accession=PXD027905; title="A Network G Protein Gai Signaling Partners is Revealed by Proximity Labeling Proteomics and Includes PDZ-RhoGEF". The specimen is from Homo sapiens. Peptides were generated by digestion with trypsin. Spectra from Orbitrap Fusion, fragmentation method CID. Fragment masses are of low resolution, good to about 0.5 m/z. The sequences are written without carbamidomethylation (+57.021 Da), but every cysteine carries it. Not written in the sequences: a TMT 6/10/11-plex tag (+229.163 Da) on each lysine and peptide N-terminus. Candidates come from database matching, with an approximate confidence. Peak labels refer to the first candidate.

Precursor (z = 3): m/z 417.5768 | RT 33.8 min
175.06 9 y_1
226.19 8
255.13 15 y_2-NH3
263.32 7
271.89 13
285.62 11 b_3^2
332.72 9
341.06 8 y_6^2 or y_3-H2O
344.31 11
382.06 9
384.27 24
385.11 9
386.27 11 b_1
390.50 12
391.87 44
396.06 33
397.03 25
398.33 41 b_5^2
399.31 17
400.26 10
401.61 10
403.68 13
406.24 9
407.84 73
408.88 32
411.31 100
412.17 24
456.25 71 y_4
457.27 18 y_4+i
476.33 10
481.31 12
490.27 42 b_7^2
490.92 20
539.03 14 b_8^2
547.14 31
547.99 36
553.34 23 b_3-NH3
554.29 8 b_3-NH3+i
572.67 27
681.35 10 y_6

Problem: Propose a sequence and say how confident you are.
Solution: RPSPQPSPR
Match probability: 0.98

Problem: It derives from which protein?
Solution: Serine/arginine repetitive matrix protein 2 (SRRM2, Q9UQ35), residues 2700 to 2708.